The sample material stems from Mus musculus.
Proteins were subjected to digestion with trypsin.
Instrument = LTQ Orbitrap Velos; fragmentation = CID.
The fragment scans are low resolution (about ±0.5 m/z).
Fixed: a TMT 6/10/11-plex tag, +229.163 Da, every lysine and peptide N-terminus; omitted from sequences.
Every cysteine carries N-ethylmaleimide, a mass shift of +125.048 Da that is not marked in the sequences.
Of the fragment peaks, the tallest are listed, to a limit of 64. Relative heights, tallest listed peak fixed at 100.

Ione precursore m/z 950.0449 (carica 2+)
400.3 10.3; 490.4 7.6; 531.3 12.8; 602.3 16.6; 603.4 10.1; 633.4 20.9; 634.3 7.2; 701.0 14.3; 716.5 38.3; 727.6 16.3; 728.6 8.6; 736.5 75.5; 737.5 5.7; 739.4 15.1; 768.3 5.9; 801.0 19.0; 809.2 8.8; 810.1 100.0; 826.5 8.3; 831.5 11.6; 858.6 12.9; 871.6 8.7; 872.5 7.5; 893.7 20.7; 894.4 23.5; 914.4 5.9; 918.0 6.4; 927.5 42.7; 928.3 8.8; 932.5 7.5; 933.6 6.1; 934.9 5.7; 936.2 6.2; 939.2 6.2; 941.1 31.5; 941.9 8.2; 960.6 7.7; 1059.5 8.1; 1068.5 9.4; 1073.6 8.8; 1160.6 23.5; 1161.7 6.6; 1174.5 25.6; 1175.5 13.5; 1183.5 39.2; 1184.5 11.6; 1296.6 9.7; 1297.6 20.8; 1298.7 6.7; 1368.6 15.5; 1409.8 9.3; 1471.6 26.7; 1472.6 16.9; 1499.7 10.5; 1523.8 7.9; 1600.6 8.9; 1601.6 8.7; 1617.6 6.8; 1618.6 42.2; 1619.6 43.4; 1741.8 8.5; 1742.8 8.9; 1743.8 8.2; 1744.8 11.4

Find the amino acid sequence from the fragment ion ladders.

For the precursor at m/z 950.0449 in charge state 2+, the neutral mass is 1898.075 Da.

For the y series, read from the C-terminus and start from water plus a proton (19.018):
y2 490.4: +471.4 = possibly K(+229.16) + N (order not shown)
y4 716.5: +226.1 = possibly E + P, or L/I + L/I (order not shown)
y5 831.5: +115.0 = D
y6 960.6: +129.1 = E
y7 1073.6: +113.0 = L/I
y8 1160.6: +87.0 = S
y9 1297.6: +137.0 = H
y10 1368.6: +71.0 = A
y11 1499.7: +131.1 = M
Last y ion to whole peptide (MH+): 399.4 = possibly A + V, or G + L/I, after taking off the terminal +229.16 (order not shown)

Here is the b series, read from the N-terminus and starting from a proton (1.007):
b2 400.3: +399.3 = possibly A + V, or G + L/I, after taking off the terminal +229.16 (order not shown)
b3 531.3: +131.0 = M
b4 602.3: +71.0 = A
b5 739.4: +137.1 = H
b6 826.5: +87.1 = S
b7 939.2: +112.7 = L/I
b8 1068.5: +129.3 = E
b9 1183.5: +115.0 = D
b10 1296.6: +113.1 = L/I
b11 1409.8: +113.2 = L/I
b12 1523.8: +114.0 = N
From the final b ion to the full peptide (MH+, water subtracted): 357.3 = K(+229.16)

These singly charged ions give only part of the sequence: (399.3 Da)MAHSLEDLLNK. Each L may be isoleucine.

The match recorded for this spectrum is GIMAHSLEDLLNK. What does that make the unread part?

399.3 Da is [TMT6plex]-GI, whose residues add up to 399.268.
The whole peptide comes to 1898.070 Da, against 1898.075 measured.

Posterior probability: 0.99
Labelled peaks: 400.3 -> b2, 490.4 -> y2, 531.3 -> b3, 602.3 -> b4, 716.5 -> y4, 739.4 -> b5, 826.5 -> b6, 831.5 -> y5, 939.2 -> b7, 941.1 -> precursor-H2O^2, 960.6 -> y6, 1068.5 -> b8, 1073.6 -> y7, 1160.6 -> y8, 1161.7 -> y8 isotope, 1183.5 -> b9, 1184.5 -> b9 isotope, 1296.6 -> b10, 1297.6 -> y9, 1298.7 -> y9 isotope, 1368.6 -> y10, 1409.8 -> b11, 1499.7 -> y11, 1523.8 -> b12